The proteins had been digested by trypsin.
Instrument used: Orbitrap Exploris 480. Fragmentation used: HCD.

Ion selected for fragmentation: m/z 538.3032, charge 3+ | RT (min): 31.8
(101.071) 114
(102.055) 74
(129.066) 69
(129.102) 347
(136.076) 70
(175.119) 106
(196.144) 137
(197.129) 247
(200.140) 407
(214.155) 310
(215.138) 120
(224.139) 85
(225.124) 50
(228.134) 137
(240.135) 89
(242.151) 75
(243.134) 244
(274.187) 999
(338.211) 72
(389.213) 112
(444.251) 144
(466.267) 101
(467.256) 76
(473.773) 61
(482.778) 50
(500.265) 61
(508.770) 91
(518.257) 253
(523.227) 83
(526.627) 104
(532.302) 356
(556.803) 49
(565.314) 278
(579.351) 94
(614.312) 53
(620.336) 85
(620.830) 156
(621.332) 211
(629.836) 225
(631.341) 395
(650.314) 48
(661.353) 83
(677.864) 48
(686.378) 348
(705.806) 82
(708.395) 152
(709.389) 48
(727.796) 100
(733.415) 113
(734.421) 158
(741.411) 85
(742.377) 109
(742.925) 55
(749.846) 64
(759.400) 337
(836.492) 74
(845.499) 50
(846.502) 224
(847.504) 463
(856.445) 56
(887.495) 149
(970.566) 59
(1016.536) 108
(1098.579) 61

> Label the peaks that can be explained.
  101.071 a1
  102.055 Imm-E
  175.119 y1
  214.155 a2
  215.138 int(LE-CO)
  224.139 b2-H2O
  225.124 b2-NH3
  242.151 b2
  243.134 int(LE)
  274.187 y2
  338.211 b3-NH3
  389.213 y3
  444.251 y7++
  466.267 b4-H2O
  482.778 b8-H2O++
  508.770 y8++
  518.257 y4
  532.302 p-H2O+++
  556.803 y9-NH3++
  565.314 y9++
  579.351 b5-H2O
  614.312 y5-NH3
  620.830 y10-H2O++
  621.332 y10-H2O++ isotope
  629.836 y10++
  631.341 y5
  661.353 b11-H2O++
  677.864 y11-NH3++
  686.378 y11++
  708.395 b6-H2O
  742.377 y6-NH3
  742.925 y12++
  759.400 y6
  836.492 b7-H2O
  887.495 y7
  1016.536 y8

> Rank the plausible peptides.
QILELEKQLEDVR (99%)

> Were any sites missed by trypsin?
Missed cleavages: 1; C-terminal to K7.